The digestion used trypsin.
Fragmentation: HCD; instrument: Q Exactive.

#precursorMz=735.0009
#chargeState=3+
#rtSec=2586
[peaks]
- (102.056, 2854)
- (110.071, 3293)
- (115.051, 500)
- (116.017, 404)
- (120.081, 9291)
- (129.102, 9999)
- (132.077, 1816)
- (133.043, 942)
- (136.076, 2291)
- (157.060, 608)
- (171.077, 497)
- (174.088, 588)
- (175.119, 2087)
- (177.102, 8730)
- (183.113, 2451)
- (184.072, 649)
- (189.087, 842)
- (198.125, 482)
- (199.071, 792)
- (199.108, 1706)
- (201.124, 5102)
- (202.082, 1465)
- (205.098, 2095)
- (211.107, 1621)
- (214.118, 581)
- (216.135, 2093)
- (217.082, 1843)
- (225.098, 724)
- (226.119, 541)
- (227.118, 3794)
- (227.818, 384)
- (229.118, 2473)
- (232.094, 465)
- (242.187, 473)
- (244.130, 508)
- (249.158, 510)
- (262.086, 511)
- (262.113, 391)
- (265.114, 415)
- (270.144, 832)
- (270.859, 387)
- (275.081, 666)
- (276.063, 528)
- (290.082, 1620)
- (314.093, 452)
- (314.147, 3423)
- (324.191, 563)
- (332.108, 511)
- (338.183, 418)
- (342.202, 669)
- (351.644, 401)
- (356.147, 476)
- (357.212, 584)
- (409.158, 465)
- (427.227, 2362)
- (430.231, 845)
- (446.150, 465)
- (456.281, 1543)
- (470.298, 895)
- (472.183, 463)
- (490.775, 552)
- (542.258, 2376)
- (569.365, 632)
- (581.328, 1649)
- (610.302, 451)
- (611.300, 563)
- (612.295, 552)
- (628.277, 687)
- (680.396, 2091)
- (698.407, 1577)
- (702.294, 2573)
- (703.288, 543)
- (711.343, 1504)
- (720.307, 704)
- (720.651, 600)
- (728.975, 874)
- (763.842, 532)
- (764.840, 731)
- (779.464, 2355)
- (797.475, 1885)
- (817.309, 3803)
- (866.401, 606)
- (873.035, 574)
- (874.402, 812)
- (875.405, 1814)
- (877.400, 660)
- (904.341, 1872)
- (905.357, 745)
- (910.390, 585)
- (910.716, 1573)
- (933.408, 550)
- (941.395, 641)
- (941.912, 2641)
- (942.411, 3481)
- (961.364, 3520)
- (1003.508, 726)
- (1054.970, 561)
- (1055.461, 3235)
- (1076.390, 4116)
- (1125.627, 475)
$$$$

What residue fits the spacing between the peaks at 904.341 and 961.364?
They sit 57.023 apart, and that matches glycine (G) (residue mass 57.021).

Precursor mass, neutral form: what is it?
The calculation (m/z − 1.00728) × 3 returns 2201.981 Da.

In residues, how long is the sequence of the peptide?
20 amino acid residues.

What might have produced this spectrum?
EVIKEVVNSEDGSDC[+57.0215]DLSHA
ID confidence: confident
Could also be: none close

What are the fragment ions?
227.12 y2, 314.15 y3, 427.23 y4, 214.12 y4²⁺, 542.26 y5, 702.29 y6, 351.64 y6²⁺, 817.31 y7, 409.16 y7²⁺, 904.34 y8, 961.36 y9, 1076.39 y10, 229.12 b2, 342.20 b3, 470.30 b4, 698.41 b6, 797.48 b7, 472.18 y9-H2O²⁺, 211.11 b2-H2O, 324.19 b3-H2O, 581.33 b5-H2O, 680.40 b6-H2O, 779.46 b7-H2O, 490.78 b9-H2O²⁺, 102.06 a1, 201.12 a2, 332.11 internal SED, 338.18 internal LSH, 357.21 internal KEV, 446.15 internal NSED, 456.28 internal KEVV, 110.07 H immonium, 133.04 C(cam) immonium

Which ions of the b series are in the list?
b2, b3, b4, b6 and b7.

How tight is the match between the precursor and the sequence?
Calculated m/z 734.9988 implies an error of +2.8 ppm.

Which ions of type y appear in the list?
y2, y3, y4, y5, y6, y7, y8, y9 and y10.